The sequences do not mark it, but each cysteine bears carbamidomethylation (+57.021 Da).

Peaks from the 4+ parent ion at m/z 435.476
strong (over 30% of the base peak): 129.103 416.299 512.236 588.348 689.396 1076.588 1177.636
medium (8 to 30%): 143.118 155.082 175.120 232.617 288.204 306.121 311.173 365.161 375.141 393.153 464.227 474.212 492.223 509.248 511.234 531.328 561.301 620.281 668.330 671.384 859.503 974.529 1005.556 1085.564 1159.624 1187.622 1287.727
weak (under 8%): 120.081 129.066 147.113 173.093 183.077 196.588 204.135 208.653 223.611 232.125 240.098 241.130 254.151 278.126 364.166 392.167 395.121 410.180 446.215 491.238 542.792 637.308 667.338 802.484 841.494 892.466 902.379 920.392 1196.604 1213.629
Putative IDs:
1. QGHSVQQDGLTGDLRK 0.99
Chemical formula: C71H119N25O26 | Theoretical neutral mass: 1737.8758 Da | Cleavages seen: 11 of 15 | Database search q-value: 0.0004 | Measured neutral mass: 1737.875 Da | Order taken from the database: Q1-S4, L14-R15
Ions assigned: {"y6": 689.396, "y3": 416.299, "y5": 588.348, "y1-H2O": 129.103, "y10-NH3": 1085.564, "b6-NH3": 620.281, "b5": 509.248, "y9": 974.529, "b4-NH3": 393.153, "b5-NH3": 492.223, "b3-NH3": 306.121, "y8": 859.503, "y6-H2O": 671.384, "y4": 531.328, "b6": 637.308, "y7": 802.484, "b5-H2O": 491.238, "y3²⁺": 208.653, "y10-H2O²⁺": 542.792, "b9-NH3": 920.392, "y8-H2O": 841.494, "y1": 147.113, "b4-H2O": 392.167, "y11-NH3": 1213.629, "b4": 410.180, "b4-H2O²⁺": 196.588}

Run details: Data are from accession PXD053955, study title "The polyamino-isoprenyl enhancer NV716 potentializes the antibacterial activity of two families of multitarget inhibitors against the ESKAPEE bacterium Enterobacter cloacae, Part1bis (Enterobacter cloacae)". Taxon: Enterobacter cloacae. Recorded for this sample: strain: ATCC 23355; material: cell lysate; extract: streptavidin enrichment of click-labelled proteins. Protease for the digest: trypsin. MS used: Q Exactive Plus. Processing: isotope clusters collapsed and converted to charge 1; other peaks left as measured.